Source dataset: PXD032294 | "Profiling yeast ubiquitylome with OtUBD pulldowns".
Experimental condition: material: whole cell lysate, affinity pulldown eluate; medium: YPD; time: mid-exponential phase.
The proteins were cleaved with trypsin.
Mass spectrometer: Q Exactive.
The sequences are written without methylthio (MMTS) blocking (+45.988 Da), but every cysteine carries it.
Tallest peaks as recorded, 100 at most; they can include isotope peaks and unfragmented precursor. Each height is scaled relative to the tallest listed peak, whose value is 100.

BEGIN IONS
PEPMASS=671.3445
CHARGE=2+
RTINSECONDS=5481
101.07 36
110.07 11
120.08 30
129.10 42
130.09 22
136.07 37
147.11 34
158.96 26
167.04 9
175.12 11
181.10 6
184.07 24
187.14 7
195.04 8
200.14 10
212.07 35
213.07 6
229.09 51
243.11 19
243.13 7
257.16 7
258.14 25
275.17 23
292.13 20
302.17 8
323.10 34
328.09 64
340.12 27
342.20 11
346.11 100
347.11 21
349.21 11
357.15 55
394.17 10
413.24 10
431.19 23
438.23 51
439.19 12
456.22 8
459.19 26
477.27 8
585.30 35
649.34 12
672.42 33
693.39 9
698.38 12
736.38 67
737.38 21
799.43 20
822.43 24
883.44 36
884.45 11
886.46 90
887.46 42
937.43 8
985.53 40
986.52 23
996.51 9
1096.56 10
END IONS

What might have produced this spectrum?
NNQVSTLFYQK
Posterior probability: 0.99

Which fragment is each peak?
147.11 y_1; 275.17 y_2; 438.23 y_3; 585.30 y_4; 698.38 y_5; 799.43 y_6; 886.46 y_7; 985.53 y_8; 229.09 b_2; 357.15 b_3; 456.22 b_4; 129.10 y_1-H2O; 130.09 y_1-NH3; 257.16 y_2-H2O; 258.14 y_2-NH3; 1096.56 y_9-NH3; 212.07 b_2-NH3; 340.12 b_3-NH3; 439.19 b_4-NH3; 243.11 internal NQ; 292.13 internal YQ; 302.17 internal STL; 101.07 imm. Q; 120.08 imm. F; 136.07 imm. Y; 213.07 b_2-NH3 isotope; 887.46 y_7 isotope

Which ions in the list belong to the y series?
y1, y2, y3, y4, y5, y6, y7 and y8.

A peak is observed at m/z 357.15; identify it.
The signal at m/z 357.15 is annotated b_3: the first 3 residues (NNQ), charge 1+.

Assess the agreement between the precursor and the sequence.
Theoretical m/z 671.3435; mass error +1.5 ppm.

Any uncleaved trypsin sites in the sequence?
The peptide contains none.